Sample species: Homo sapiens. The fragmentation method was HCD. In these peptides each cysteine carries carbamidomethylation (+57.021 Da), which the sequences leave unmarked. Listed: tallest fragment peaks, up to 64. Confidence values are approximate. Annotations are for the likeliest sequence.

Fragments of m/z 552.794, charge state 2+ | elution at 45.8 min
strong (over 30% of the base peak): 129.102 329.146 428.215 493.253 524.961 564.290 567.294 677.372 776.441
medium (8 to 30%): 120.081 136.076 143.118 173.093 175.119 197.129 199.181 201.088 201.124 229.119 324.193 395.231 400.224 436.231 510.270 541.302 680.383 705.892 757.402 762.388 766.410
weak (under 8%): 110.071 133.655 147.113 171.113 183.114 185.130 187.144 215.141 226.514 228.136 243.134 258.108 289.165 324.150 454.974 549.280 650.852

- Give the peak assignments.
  {"F immonium": 120.08, "a2": 173.09, "y1": 175.12, "internal-IA": 185.13, "b2": 201.09, "internal-QV": 228.14, "internal-EQ": 258.11, "y2": 289.17, "b3": 329.15, "b4": 428.22, "y3": 436.23, "y4": 493.25, "b5": 541.30, "y5": 564.29, "y6": 677.37, "y7": 776.44}

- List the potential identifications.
  AEQVIAGFNR, probability 99%

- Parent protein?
  Prefoldin subunit 2 (PFDN2, Q9UHV9), residues 23 to 32.

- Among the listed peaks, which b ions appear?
  b2, b3, b4 and b5.

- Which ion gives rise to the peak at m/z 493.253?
  At m/z 493.253 the ion is y4, which denotes the last 4 residues (GFNR), charge 1+.